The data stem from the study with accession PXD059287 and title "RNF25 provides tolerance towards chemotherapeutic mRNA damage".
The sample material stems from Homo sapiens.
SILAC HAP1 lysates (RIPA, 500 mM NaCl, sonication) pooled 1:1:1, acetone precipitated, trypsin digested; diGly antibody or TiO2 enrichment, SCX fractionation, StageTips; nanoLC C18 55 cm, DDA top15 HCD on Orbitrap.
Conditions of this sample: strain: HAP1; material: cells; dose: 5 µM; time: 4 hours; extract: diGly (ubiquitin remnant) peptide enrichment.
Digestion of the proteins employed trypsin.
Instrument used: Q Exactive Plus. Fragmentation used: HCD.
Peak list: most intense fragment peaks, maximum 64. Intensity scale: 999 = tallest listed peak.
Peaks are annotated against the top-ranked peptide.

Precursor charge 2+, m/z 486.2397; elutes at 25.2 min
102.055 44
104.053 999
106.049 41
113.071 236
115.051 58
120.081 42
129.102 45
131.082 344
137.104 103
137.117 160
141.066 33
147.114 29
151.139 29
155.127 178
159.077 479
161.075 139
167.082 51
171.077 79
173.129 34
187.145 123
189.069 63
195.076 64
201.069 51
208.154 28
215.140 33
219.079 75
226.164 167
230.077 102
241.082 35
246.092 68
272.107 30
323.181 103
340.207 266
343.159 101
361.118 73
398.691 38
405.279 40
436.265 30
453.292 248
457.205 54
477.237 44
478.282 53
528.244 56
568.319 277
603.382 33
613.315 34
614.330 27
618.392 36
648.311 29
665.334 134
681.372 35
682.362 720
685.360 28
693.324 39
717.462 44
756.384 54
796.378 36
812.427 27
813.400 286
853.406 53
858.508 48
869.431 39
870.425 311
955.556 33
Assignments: y1+ +K[+8.0142] = 155.127, y2+ +A = 226.164, y3+ +N = 340.207, y4+ +L = 453.292, y5+ +D = 568.319, y6+ +N = 682.362, y7+ +M = 813.400, y8+ +G = 870.425, b2+ +TG = 159.077, y1-H2O+ = 137.117, y2-H2O+ = 208.154, y3-NH3+ = 323.181, y4-NH3+ = 436.265, y6-NH3+ = 665.334, y7-NH3+ = 796.378, y7-NH3++ = 398.691, b2-H2O+ = 141.066, b3-H2O+ = 272.107, a2+ = 131.082, prec-H2O++ = 477.237, int GM-CO = 161.075, int GM = 189.069, int ND = 230.077, int MN = 246.092, int NDL = 343.159, int MND = 361.118, int NDLN = 457.205, imm M = 104.053
Likeliest peptide: TGMNDLNAK[+8.0142] [99%]
Modified residues: a heavy SILAC label on K9; Calculated mass: 970.4633 Da; Precursor error: +1.6 ppm; Explained intensity: 75%; Backbone bonds with an ion: 8 of 8; Neutral mass: 970.465 Da; Order taken from the database: none